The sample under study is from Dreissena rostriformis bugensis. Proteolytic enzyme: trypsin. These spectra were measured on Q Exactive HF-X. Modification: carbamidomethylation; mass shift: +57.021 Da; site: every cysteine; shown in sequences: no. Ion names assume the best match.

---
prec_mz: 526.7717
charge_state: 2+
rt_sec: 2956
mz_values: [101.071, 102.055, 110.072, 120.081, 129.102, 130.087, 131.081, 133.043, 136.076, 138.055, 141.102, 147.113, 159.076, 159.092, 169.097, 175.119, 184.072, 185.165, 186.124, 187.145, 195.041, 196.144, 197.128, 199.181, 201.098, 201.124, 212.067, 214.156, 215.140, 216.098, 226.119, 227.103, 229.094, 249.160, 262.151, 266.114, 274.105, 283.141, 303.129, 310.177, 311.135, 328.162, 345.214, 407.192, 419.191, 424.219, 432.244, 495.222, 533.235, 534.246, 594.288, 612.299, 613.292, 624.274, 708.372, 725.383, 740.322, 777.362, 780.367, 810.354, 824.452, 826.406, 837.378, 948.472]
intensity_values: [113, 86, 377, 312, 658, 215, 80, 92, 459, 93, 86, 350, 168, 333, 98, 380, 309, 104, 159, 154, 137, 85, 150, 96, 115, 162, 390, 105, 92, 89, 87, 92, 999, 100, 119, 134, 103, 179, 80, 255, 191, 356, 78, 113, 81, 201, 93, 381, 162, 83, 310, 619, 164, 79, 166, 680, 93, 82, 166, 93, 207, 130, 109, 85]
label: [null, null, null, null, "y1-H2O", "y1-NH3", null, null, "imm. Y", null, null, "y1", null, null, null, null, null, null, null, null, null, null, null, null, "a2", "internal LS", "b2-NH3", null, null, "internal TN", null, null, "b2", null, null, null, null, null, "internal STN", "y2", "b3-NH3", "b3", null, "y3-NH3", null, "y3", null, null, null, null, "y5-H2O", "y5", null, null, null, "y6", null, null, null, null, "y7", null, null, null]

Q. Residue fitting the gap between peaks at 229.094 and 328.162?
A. Gap: 99.068 | Match: valine (V) | Residue mass: 99.068

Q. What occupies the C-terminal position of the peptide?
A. K, that is, lysine.

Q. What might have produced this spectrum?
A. {"NNVLSTNYK": "99%"}

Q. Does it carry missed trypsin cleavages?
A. Zero missed sites.